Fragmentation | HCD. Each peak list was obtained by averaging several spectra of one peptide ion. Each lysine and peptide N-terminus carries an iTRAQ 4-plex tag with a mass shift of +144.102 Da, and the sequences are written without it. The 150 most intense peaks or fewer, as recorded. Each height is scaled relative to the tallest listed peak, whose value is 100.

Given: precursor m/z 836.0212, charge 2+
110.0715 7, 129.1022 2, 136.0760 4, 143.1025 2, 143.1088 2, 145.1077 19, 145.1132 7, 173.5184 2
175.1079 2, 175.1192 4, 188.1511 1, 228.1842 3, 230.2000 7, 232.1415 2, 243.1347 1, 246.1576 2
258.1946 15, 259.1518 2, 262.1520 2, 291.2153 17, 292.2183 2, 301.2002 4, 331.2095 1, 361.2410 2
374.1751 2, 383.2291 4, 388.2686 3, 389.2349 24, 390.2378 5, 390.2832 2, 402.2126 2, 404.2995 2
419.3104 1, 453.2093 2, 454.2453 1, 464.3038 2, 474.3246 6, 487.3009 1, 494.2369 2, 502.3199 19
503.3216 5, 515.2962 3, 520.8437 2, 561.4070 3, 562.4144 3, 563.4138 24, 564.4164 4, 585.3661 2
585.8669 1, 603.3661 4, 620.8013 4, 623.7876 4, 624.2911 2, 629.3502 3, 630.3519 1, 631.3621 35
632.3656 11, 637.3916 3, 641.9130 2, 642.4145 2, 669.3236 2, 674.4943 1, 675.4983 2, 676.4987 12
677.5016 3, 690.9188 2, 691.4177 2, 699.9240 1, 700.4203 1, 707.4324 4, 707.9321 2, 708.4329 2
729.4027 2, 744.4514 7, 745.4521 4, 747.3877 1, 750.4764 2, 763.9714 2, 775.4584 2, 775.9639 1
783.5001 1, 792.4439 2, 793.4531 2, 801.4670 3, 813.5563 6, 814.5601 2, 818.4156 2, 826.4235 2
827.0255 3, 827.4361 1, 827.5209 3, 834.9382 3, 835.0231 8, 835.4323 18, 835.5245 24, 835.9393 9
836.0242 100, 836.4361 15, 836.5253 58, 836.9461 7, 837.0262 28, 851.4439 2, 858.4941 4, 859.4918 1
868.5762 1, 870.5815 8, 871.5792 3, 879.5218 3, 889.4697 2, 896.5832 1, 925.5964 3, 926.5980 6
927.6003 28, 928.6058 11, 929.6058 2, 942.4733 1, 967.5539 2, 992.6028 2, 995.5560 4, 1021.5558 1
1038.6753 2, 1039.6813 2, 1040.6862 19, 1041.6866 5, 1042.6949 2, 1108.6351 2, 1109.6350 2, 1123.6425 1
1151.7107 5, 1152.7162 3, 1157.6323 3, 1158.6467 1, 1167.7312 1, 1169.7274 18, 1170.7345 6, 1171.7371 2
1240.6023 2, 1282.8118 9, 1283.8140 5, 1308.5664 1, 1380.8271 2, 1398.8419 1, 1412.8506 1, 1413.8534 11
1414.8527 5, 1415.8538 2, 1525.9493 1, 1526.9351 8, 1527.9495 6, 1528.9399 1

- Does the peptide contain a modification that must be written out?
  Nope.

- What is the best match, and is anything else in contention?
  IMIEIGGHIKK
Reliability: 0.99
Other candidates: none close

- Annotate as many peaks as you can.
  836.02 precursor^2, 836.53 precursor^2+i, 631.36 b4, 837.03 precursor^2+2i, 927.60 y6, 389.23 b2, 563.41 y2, 1040.69 y7, 145.11 intact tag, 502.32 b3, 1169.73 y8, 291.22 y1, 258.19 b1, 676.50 y3, 928.61 y6+i, 1413.85 y10, 632.37 b4+i, 1282.81 y9, 870.58 y5, 110.07 immonium H, 744.45 b5, 230.20 a1, 1170.73 y8+i, 813.56 y4, 474.32 a3, 1041.69 y7+i, 1414.85 y10+i, 1151.71 y8-H2O, 390.24 b2+i, 503.32 b3+i, 1283.81 y9+i, 995.56 b8, 564.42 y2+i, 603.37 a4, 858.49 b7, 707.43 y10^2, 745.45 b5+i, 827.03 precursor-H2O^2, 1152.72 y8-H2O+i, 871.58 y5+i, 677.50 y3+i, 827.52 precursor-H2O^2+i, 801.47 b6, 707.93 y10^2+i, 1108.64 b9, 967.55 a8, 641.91 y9^2, 464.30 y6^2, 1380.83 b10, 1109.64 b9+i, 1171.74 y8+2i, 374.18 int. MIE, 690.92 b10^2, 691.42 b10^2+i, 1042.69 y7+2i, 361.24 a2, 520.84 y7^2, 292.22 y1+i, 929.61 y6+2i, 585.37 y8^2, 642.41 y9^2+i, 814.56 y4+i, 708.43 y10^2+2i, 1415.85 y10+2i, 585.87 y8^2+i, 859.49 b7+i, 243.13 int. IE

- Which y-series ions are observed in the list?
  y1, y2, y3, y4, y5, y6, y7, y8, y9 and y10.

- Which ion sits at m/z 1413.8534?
  At m/z 1413.8534: y10, corresponding to the last 10 residues (MIEIGGHIKK), charge 1+.

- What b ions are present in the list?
  b1, b2, b3, b4, b5, b6, b7, b8, b9 and b10.